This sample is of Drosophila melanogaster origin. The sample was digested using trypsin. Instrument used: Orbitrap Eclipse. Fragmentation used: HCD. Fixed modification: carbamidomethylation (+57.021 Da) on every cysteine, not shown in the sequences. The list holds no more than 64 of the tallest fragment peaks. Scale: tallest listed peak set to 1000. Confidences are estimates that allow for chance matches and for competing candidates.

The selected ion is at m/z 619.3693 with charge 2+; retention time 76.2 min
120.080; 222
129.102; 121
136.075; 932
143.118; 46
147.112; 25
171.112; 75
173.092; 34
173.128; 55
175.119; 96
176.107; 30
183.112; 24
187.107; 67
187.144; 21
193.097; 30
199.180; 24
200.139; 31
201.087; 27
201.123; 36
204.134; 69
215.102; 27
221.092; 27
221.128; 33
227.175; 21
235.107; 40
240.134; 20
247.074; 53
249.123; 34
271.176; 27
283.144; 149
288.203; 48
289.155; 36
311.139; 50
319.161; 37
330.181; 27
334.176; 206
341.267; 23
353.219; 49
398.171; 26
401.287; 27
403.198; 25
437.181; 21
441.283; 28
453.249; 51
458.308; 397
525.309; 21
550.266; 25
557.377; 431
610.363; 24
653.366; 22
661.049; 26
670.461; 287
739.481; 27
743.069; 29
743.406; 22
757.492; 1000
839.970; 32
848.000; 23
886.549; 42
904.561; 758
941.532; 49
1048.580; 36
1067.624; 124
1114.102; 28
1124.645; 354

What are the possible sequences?
LGYFSLVGLLR (confidence 99%)

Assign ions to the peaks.
Imm-F	120.080
Imm-Y	136.075
a2	143.118
b2	171.112
int. SL-CO	173.128
y1	175.119
int. SL-H2O	183.112
int. GY-CO	193.097
int. LL-CO	199.180
int. SL	201.123
int. GY	221.092
int. LL	227.175
int. FS	235.107
y2-NH3	271.176
int. YF-CO	283.144
y2	288.203
int. YF	311.139
b3	334.176
int. YFS	398.171
y3	401.287
y4-NH3	441.283
y4	458.308
y9-H2O²⁺	525.309
b5-H2O	550.266
y5	557.377
precursor-H2O²⁺	610.363
y6	670.461
y7-H2O	739.481
y7	757.492
y8-H2O	886.549
y8	904.561
y9	1067.624
y10	1124.645

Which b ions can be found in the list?
b2 and b3.

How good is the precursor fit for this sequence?
The mass error is +0.8 ppm, as the calculated m/z is 619.3688.